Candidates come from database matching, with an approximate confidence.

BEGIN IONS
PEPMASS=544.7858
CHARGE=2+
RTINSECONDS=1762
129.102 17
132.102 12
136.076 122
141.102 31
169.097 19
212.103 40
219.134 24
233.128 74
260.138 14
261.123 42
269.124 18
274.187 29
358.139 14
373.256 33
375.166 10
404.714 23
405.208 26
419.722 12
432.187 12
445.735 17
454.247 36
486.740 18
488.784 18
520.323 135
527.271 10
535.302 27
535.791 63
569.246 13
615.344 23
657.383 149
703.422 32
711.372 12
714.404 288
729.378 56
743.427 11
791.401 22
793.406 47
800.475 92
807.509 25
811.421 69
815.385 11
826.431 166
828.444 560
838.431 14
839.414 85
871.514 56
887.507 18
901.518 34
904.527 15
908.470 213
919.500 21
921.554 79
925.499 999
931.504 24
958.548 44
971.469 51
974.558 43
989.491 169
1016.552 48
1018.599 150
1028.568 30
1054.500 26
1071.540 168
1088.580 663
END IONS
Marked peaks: 274.187 y2, 373.256 y3, 520.323 y4, 657.383 y5, 714.404 y6, 828.444 y7, 925.499 y8, 261.123 b2, 375.166 b3, 432.187 b4, 569.246 b5, 815.385 b7, 811.421 y7-NH3, 908.470 y8-NH3, 358.139 b3-NH3, 233.128 a2, 212.103 int. PN, 269.124 int. PNG, 136.076 imm(Y)
Best candidate: YPNGHFVRV
P(correct): 0.99
Modifications: none | Molecular formula: C51H73N15O12 | Error: +0.7 ppm | Intensity explained: 52% | Source protein: DIS3-like exonuclease 1 (DIS3L, Q8TF46) | Protein's organism: Homo sapiens | Observed mass: 1087.557 Da

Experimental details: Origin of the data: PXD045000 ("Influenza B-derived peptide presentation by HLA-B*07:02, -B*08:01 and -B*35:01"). Species sampled: Homo sapiens. Sample conditions: strain: C1R.B*07:02; material: B-lymphoblastoid cells; genotype: transfected with HLA-B*07:02; treatment: uninfected; extract: HLA class I peptides immunopurified with W6/32 antibody; fraction: pool 5. Data were acquired on peptides that had not been treated with a protease. Acquisition instrument: Q Exactive.